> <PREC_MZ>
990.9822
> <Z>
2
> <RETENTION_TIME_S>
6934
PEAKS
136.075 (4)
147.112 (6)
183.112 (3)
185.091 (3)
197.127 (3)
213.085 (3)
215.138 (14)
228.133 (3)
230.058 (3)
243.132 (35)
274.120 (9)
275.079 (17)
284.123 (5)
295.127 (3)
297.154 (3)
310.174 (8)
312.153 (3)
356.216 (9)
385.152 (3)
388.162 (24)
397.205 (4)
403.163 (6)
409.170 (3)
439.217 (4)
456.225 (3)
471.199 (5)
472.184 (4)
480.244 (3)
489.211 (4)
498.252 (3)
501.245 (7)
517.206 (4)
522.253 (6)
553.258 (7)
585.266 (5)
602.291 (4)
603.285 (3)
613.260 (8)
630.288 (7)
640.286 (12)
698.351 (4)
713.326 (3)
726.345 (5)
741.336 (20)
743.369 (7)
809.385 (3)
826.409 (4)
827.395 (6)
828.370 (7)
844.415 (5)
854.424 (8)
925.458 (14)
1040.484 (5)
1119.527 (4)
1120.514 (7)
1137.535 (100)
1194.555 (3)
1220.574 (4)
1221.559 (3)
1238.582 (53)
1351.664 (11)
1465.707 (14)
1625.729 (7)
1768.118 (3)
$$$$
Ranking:
1. LEIC(cam)NLTPDALTSNEYK (99%)
Formula: C85H137N21O31S
Theoretical neutral mass: 1979.9510 Da
Explained intensity: 87%
Bond coverage: 15 of 16
Source protein: Calpain-2 catalytic subunit (LOC115597147, A0A671YMV5)
Location: 338-354
Species: Sparus aurata
Ion assignments: {"147.112": "y1", "310.174": "y2", "439.217": "y3", "553.258": "y4", "640.286": "y5", "741.336": "y6", "854.424": "y7", "925.458": "y8", "1040.484": "y9", "1137.535": "y10", "1238.582": "y11", "1351.664": "y12", "1465.707": "y13", "1625.729": "y14", "243.132": "b2", "356.216": "b3", "630.288": "b5", "743.369": "b6", "844.415": "b7", "1119.527": "y10-H2O", "1120.514": "y10-NH3", "1220.574": "y11-H2O", "1221.559": "y11-NH3", "613.260": "b5-NH3", "726.345": "b6-NH3", "826.409": "b7-H2O", "827.395": "b7-NH3", "215.138": "a2", "602.291": "a5", "185.091": "int(PD-CO)", "213.085": "int(PD)", "228.133": "int(NL)", "274.120": "int(IC(cam))", "275.079": "int(C(cam)N)", "284.123": "int(PDA)", "385.152": "int(EIC(cam)-H2O)", "388.162": "int(IC(cam)N)", "397.205": "int(PDAL)", "403.163": "int(EIC(cam))", "489.211": "int(C(cam)NLT)", "498.252": "int(PDALT)", "501.245": "int(IC(cam)NL)", "517.206": "int(EIC(cam)N)", "136.075": "immonium Y"}

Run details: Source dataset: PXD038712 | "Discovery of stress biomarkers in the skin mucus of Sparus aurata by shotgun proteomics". The sample material stems from Sparus aurata. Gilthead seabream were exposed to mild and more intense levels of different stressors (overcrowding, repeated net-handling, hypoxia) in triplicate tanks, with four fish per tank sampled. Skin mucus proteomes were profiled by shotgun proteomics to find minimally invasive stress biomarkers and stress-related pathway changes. The sample: material: skin mucus; treatment: hypoxia. Cleaved with trypsin. Run on Q Exactive.